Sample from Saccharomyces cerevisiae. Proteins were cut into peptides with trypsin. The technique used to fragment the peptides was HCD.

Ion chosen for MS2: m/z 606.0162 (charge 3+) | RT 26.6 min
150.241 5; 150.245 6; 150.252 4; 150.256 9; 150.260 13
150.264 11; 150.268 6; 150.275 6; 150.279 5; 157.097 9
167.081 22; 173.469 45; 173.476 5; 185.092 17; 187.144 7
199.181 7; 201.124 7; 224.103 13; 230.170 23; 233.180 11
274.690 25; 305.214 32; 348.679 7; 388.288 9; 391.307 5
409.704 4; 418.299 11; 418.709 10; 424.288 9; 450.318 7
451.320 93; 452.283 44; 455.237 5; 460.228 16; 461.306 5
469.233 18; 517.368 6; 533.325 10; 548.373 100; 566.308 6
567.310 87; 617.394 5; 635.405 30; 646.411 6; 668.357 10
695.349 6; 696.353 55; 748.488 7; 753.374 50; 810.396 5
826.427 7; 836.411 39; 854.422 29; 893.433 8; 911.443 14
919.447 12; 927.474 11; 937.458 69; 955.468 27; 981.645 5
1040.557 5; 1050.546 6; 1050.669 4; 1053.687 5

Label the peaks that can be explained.
451.32 y1 | 548.37 y2 | 274.69 y2^2+ | 635.41 y3 | 748.49 y4 | 452.28 b1 | 567.31 b2 | 696.35 b3 | 753.37 b4 | 854.42 b5 | 955.47 b6 | 617.39 y3-H2O | 836.41 b5-H2O | 937.46 b6-H2O | 1050.55 b7-H2O | 424.29 a1 | 668.36 a3 | 826.43 a5 | 927.47 a6 | 157.10 int. SP-CO | 167.08 int. SP-H2O | 185.09 int. SP | 201.12 int. LS | 305.21 intact tag

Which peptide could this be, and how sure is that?
1) [iTRAQ8plex]-FDEGTTLLSPK[iTRAQ8plex] - 0.99

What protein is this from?
DNA-directed RNA polymerase II subunit RPB1 (RPO21, P04050), residues 591 to 601.

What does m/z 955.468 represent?
Ion: b6. m/z: 955.468. Corresponds to the first 6 residues (FDEGTT), charge 1+.